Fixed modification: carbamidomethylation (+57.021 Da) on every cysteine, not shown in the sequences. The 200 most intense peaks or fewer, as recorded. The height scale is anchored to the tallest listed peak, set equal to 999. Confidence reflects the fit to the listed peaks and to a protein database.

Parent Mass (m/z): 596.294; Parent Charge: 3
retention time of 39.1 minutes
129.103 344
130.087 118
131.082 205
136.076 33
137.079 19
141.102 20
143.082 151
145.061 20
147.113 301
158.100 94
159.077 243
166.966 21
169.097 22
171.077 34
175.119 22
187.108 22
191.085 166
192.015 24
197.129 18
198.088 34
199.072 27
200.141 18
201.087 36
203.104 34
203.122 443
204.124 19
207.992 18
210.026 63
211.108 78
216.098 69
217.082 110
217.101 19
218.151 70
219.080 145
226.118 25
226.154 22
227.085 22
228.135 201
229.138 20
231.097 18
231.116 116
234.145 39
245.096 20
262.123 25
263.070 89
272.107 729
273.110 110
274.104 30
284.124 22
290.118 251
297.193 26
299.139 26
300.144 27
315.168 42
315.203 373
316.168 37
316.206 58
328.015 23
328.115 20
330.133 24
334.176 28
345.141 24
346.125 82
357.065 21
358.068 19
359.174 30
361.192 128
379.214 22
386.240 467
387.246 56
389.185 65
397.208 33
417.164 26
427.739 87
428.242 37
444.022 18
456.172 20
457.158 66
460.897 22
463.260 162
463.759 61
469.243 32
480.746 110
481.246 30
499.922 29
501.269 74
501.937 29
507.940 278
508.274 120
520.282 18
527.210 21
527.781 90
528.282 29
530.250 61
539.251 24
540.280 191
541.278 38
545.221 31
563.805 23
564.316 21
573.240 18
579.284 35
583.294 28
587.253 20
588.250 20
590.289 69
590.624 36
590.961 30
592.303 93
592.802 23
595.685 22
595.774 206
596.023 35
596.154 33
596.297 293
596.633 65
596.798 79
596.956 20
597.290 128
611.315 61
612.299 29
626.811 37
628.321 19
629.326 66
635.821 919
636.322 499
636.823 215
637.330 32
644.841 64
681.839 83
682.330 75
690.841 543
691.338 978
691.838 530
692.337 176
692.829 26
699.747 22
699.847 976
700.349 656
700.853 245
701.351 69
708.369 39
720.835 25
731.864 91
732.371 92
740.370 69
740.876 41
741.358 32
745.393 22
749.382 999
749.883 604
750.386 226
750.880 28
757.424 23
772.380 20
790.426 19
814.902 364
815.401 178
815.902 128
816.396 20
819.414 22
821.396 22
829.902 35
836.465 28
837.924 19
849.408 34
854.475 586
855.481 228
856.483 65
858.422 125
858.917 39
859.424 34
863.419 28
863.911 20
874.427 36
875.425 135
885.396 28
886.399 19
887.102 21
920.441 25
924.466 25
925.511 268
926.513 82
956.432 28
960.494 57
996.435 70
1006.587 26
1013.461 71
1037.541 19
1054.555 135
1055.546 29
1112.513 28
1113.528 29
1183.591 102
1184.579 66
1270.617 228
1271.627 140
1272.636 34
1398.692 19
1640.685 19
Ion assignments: y1-H2O at 129.103, y1-NH3 at 130.087, a2 at 131.082, int AP-CO at 141.102, y1 at 147.113, b2 at 159.077, int AP at 169.097, int SM-CO at 191.085, int QS-H2O at 198.088, int SQ[+0.9840]-H2O at 199.072, y2-H2O at 200.141, int EA at 201.087, int MV-CO at 203.122, int MV-CO 13C at 204.124, int QS at 216.098, int SQ[+0.9840] at 217.082, int QS 13C at 217.101, y2 at 218.151, int SM at 219.080, int PK at 226.154, int VQ at 228.135, int VQ 13C at 229.138, int MV at 231.116, a3 at 262.123, b3-H2O at 272.107, b3-H2O 13C at 273.110, int DAP at 284.124, b3 at 290.118, y3-H2O at 297.193, y6^2 at 315.168, y3 at 315.203, y3 13C at 316.206, int SQ[+0.9840]E-H2O at 328.115, int Q[+0.9840]EA at 330.133, int QSQ[+0.9840] at 345.141, int SQ[+0.9840]E at 346.125, int MVQ at 359.174, a4 at 361.192, y7^2 at 379.214, y4 at 386.240, y4 13C at 387.246, b4 at 389.185, int SQ[+0.9840]EA at 417.164, y8^2 at 427.739, y8^2 13C at 428.242, y9^2 at 463.260, y9^2 13C at 463.759, int PKQD at 469.243, y14^3 at 499.922, y5 at 501.269, y10^2 at 527.781, y10^2 13C at 528.282, int PKQDA at 540.280, y11-H2O^2 at 583.294, b6-NH3 at 587.253, precursor-H2O^3 at 590.289, precursor-H2O^3 13C at 590.624, precursor-H2O^3 13C2 at 590.961, y11^2 at 592.303, y11^2 13C at 592.802, precursor^3 at 596.297, precursor^3 13C at 596.633, y6-H2O at 611.315, y6-NH3 at 612.299, y12-H2O^2 at 626.811, y6 at 629.326, y12^2 at 635.821, y12^2 13C at 636.322, y12^2 13C2 at 636.823, int PKQDAP at 637.330, y13-H2O^2 at 690.841, y13-NH3^2 at 691.338, y13-NH3^2 13C at 691.838, y13-NH3^2 13C2 at 692.337, y13^2 at 699.847, y13^2 13C at 700.349, y13^2 13C2 at 700.853, y13^2 13C3 at 701.351, y14-H2O^2 at 740.370, y14-H2O^2 13C at 740.876, y14^2 at 749.382, y14^2 13C at 749.883, y14^2 13C2 at 750.386, y7 at 757.424, y15^2 at 814.902, y15^2 13C at 815.401, y15^2 13C2 at 815.902, y8-H2O at 836.465, y16-H2O^2 at 849.408, y8 at 854.475, y8 13C at 855.481, y8 13C2 at 856.483, y16^2 at 858.422, y16^2 13C at 858.917, y16^2 13C2 at 859.424, y9 at 925.511, y9 13C at 926.513, y10 at 1054.555, y11 at 1183.591, y13 at 1398.692
Putative IDs:
#1 ASMVQSQ[+0.9840]EAPKQDAPAK: 99%
Explained intensity: 79%; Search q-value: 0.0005; Species: Mus musculus; Measured neutral mass: 1785.860 Da; Order not shown by the fragments: none

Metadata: Organism: Mus musculus. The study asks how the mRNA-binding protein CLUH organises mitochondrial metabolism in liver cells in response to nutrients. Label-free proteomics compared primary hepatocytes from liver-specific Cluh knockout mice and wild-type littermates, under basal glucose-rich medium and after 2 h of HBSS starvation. Conditions of this sample: material: primary hepatocytes; genotype: liver-specific Cluh knockout. The peptides come from proteins digested with trypsin. Instrument: Q Exactive; fragmentation: HCD.